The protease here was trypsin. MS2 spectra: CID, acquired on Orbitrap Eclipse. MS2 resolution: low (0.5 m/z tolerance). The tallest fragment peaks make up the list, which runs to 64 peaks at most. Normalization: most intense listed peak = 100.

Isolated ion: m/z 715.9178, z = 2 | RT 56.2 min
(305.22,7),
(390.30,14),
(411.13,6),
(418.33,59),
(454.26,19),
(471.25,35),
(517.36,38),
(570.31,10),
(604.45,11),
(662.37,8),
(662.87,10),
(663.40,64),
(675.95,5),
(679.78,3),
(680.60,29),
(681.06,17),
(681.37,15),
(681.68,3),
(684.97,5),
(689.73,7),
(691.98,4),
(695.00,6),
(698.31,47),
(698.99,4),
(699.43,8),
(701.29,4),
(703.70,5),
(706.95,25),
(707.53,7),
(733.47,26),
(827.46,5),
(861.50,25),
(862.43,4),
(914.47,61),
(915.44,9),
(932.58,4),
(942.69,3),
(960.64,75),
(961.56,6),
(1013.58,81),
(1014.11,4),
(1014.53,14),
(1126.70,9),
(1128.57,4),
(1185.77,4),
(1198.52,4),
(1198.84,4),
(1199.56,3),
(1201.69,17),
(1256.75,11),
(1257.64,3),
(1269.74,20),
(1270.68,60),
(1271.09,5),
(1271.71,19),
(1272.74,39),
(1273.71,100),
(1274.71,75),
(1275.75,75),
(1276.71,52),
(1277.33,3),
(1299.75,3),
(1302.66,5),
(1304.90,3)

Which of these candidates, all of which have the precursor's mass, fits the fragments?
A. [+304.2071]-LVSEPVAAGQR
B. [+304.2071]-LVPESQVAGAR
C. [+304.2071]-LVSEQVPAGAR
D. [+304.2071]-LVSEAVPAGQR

Option C. Matched b and y ions: 10 for A, 7 for B, 15 for C and 10 for D.

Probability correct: 99%
Fragment assignments: 1013.58: y(10), 960.64: b(6), 914.47: y(9), 418.33: b(1), 698.31: y(7), 517.36: b(2), 471.25: y(5), 733.47: b(4), 861.50: b(5), 706.95: prec-H2O^2+, 454.26: y(5)-NH3, 390.30: a(1), 1256.75: b(10), 604.45: b(3), 570.31: y(6), 915.44: y(9) isotope, 961.56: b(6) isotope, 827.46: y(8), 932.58: a(6), 862.43: b(5) isotope, 1185.77: b(9), 1128.57: b(8), 1257.64: b(10) isotope, 942.69: b(6)-H2O